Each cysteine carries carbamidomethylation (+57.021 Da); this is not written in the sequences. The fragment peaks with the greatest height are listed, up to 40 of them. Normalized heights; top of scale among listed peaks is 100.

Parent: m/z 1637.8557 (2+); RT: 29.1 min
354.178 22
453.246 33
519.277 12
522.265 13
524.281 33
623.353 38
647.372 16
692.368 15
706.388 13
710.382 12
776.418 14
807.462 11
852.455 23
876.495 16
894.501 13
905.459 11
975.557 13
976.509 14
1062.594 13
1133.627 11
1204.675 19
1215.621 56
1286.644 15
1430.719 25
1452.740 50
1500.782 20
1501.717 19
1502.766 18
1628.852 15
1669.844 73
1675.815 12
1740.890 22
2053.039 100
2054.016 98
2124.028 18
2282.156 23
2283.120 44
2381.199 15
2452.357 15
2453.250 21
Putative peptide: LASVPAGGAVAVSAAPGSAAPAAGSAPAAAEEKKDEK
Confidence in the match: 0.90
Elemental formula: C140H232N40O50
Calculated monoisotopic mass: 3273.6841 Da
Error: +3.9 ppm
Share of listed intensity explained: 62%
Bonds covered: 15 of 36
Protein: Large ribosomal subunit protein P2 (RPLP2, P05387)
What each peak is:
519.277	y4
647.372	y5
776.418	y6
905.459	y7
976.509	y8
1215.621	y11
1286.644	y12
1430.719	y14
1669.844	y17
1740.890	y18
2053.039	y22
2124.028	y23
2282.156	y25
2381.199	y26
1452.740	y33 2+
894.501	b11
706.388	b9-H2O
876.495	b11-H2O
975.557	b12-H2O
1062.594	b13-H2O
1133.627	b14-H2O
1204.675	b15-H2O
1628.852	parent-H2O 2+
354.178	internal-PAGGA
453.246	internal-PAGGAV

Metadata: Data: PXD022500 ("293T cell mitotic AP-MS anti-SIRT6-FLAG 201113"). Taxonomy: Homo sapiens. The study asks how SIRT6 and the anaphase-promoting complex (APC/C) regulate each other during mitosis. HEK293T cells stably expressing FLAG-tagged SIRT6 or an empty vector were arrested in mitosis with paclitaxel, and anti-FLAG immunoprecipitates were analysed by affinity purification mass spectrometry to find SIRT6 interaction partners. For digestion, trypsin was used. Precursors were fragmented using HCD; instrument: Q Exactive HF.